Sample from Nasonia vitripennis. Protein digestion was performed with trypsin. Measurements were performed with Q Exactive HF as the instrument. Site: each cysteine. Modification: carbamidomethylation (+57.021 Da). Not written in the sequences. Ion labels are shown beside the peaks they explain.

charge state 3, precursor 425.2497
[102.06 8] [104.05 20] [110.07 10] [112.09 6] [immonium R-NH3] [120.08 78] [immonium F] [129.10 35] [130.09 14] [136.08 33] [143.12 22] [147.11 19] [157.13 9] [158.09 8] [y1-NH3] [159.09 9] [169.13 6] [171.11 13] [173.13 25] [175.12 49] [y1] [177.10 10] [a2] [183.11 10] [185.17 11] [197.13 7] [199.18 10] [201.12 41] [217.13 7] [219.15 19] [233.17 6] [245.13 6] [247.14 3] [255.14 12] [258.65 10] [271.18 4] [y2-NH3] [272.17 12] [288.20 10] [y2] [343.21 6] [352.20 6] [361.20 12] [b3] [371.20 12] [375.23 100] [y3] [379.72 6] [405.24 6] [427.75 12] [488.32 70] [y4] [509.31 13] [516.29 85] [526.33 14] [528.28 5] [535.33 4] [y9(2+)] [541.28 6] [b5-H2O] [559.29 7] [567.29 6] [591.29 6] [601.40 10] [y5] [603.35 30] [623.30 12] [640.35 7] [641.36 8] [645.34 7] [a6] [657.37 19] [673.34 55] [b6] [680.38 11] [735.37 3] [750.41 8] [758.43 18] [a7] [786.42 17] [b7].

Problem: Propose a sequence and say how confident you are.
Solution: {"GFRPTNLLSLR": "firm, 99%"}

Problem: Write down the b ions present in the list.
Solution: b3, b6 and b7.

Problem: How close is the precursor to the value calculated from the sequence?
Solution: Error in ppm: -2.3 (calculated m/z 425.2507).

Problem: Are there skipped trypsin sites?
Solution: None present.

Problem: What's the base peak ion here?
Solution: m/z: 375.23 | Ion: y3 | Description: the last 3 residues (SLR), charge 1+